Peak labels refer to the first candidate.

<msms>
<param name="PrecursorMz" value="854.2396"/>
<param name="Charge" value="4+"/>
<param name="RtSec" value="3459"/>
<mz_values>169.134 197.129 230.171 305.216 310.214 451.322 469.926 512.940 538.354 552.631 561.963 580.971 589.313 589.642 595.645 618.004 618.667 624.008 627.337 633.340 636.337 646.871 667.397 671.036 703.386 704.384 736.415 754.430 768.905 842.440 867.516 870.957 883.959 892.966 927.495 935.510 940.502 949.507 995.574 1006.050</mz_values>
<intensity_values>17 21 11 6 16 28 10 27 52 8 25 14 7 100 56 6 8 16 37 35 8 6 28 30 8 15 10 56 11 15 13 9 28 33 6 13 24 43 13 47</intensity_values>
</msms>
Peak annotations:
451.322	y1
538.354	y2
667.397	y3
754.430	y4
867.516	y5
995.574	y7
636.337	b3
646.871	b6 2+
704.384	b7 2+
469.926	b7 3+
768.905	b8 2+
512.940	b8 3+
842.440	b9 2+
561.963	b9 3+
892.966	b10 2+
595.645	b10 3+
949.507	b11 2+
633.340	b11 3+
1006.050	b12 2+
671.036	b12 3+
703.386	b13 3+
736.415	b14 3+
883.959	b10-H2O 2+
940.502	b11-H2O 2+
169.134	internal-PV-CO
197.129	internal-PV
310.214	internal-IPV
305.216	tag ion
Best match: [+304.2071]-AMESHK[+304.2071]DEFTIIPVLVGALSESK[+304.2071] (high, 99%)
Mods: a TMTpro tag on the N-terminus, a TMTpro tag on K6 and a TMTpro tag on K23
Molecular formula: C135[13C]21H256N30[15N]6O45S
Bond coverage: 16 of 22
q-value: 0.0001
From protein: Protein MEMO1 (Memo1, Q91VH6)
Location: 143-165
Precursor neutral mass: 3412.929 Da
Residues whose order the peaks leave open: A1-E3, S4-K6, L15-V16, G17-A18

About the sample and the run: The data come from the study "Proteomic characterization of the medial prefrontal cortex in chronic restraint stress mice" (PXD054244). The sample originates from Mus musculus. The sample: material: medial prefrontal cortex. The proteins underwent trypsin digestion. Spectrometer: Orbitrap Fusion Lumos.